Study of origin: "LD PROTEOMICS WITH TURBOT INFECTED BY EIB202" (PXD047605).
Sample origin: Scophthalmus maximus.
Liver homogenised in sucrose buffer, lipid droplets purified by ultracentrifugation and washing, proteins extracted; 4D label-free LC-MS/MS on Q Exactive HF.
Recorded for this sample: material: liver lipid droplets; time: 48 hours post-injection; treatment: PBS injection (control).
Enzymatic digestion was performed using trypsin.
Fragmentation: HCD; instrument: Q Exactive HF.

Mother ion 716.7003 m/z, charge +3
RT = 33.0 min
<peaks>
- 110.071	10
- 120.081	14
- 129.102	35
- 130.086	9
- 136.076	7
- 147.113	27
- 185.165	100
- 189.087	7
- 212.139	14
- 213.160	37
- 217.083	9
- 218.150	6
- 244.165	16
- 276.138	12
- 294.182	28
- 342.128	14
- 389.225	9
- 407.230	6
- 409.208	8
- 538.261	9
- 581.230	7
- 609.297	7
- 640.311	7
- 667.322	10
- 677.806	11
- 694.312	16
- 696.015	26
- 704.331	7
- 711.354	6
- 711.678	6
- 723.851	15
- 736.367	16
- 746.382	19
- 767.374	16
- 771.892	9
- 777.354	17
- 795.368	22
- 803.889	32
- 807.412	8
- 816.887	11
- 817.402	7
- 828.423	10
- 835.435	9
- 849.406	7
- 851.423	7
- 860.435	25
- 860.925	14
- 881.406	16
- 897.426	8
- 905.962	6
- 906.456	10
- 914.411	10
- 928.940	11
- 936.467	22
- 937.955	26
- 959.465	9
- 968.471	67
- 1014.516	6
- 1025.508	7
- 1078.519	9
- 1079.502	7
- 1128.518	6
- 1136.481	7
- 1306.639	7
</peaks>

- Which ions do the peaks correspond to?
  147.113 y1+ +K
218.150 y2+ +A
736.367 y7+
835.435 y8+ +V
1078.519 y10+ +NE
1306.639 y12+ +DI
746.382 y14++ +GK
803.889 y15++ +N(+0.98)
860.435 y16++ +L
968.471 y18++ +SE
213.160 b2+ +VI
129.102 y1-H2O+
130.086 y1-NH3+
1014.516 y10-CH4SO+
771.892 y15-CH4SO++
851.423 y16-H2O++
936.467 y18-CH4SO++
959.465 y18-H2O++
185.165 a2+
189.087 int. SE-CO
217.083 int. SE

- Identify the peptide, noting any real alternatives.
  VISELN(+0.98)GKDINEVM(+15.99)NSGLAK
Estimated confidence: 98%

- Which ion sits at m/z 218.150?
  mz=218.150; ion=y2+; description=the last 2 residues (AK), charge 1+

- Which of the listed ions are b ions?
  b2.

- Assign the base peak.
  What appears at m/z 185.165 is a2+, namely the first 2 residues (VI), charge 1+, minus CO.